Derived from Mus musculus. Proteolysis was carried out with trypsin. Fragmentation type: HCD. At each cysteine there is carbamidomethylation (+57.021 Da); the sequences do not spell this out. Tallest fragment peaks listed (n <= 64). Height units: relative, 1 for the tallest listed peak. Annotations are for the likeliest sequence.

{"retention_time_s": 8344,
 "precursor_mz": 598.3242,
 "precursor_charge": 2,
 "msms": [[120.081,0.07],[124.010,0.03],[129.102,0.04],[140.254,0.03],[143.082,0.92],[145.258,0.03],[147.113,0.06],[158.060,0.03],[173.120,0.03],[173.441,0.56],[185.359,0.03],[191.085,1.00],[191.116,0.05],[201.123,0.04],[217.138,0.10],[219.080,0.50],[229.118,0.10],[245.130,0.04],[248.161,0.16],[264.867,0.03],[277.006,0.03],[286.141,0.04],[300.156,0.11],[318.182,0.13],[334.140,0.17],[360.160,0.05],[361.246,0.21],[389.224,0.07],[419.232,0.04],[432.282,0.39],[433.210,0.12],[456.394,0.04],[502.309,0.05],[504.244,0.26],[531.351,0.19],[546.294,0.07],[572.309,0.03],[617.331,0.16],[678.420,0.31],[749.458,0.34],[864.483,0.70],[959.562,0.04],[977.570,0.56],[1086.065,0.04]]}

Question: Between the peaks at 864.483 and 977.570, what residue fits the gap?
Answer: The residue mass of leucine or isoleucine (L/I) is 113.084, which matches the gap of 113.087.

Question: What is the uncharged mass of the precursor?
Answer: It is 1194.634 Da, since (m/z − 1.00728) × 2 gives that value.

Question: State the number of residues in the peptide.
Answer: The peptide has 11 residues.

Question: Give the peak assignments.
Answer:
120.08 → F immonium
129.10 → y1-H2O
147.11 → y1
191.09 → a2
201.12 → int LD-CO
217.14 → int ML-CO
219.08 → b2
229.12 → int LD
245.13 → int ML
248.16 → y2
300.16 → int LDA
318.18 → int AFV
334.14 → int DAF
360.16 → int MLD
361.25 → y3
432.28 → y4
433.21 → int DAFV
531.35 → y5
546.29 → y10-NH3++
678.42 → y6
749.46 → y7
864.48 → y8
959.56 → y9-H2O
977.57 → y9

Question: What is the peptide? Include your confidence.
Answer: SMLDAFVALTK (confidence 0.99)

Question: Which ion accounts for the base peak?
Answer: m/z 191.085 is a2: the first 2 residues (SM), charge 1+, minus CO.